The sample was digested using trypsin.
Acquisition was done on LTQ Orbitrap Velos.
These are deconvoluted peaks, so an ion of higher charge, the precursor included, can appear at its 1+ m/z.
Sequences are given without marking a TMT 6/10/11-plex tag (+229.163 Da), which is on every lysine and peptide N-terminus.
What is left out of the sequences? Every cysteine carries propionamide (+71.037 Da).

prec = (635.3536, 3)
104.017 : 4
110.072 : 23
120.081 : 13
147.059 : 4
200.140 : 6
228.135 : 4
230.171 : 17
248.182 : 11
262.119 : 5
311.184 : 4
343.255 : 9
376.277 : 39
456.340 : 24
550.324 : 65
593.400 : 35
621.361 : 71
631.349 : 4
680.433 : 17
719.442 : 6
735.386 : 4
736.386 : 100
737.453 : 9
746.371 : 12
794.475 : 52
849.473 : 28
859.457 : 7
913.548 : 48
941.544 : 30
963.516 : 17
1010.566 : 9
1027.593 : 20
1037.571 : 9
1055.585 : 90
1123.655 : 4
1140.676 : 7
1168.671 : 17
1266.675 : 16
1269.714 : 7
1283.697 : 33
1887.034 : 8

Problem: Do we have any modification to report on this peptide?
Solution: No, none to report.

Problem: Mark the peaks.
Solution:
y(4)	736.386
b(8)	1055.585
y(3)	621.361
y(2)	550.324
b(6)	794.475
a(7)	913.548
y(1)	376.277
b(3)	593.400
b(10)	1283.697
b(7)	941.544
y(5)	849.473
b(2)	456.340
imm(H)	110.072
a(8)	1027.593
cleaved tag	230.171
b(4)	680.433
b(9)	1168.671
y(6)	963.516
b(10)-NH3	1266.675
imm(F)	120.081
b(1)	343.255
b(8)-H2O	1037.571
b(5)	737.453
a(9)	1140.676
b(5)-H2O	719.442
int NL-CO	200.140
int FN	262.119
int NL	228.135
y(3)^2	311.184

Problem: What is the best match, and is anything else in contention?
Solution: IIHSGGFNLDACK, 0.99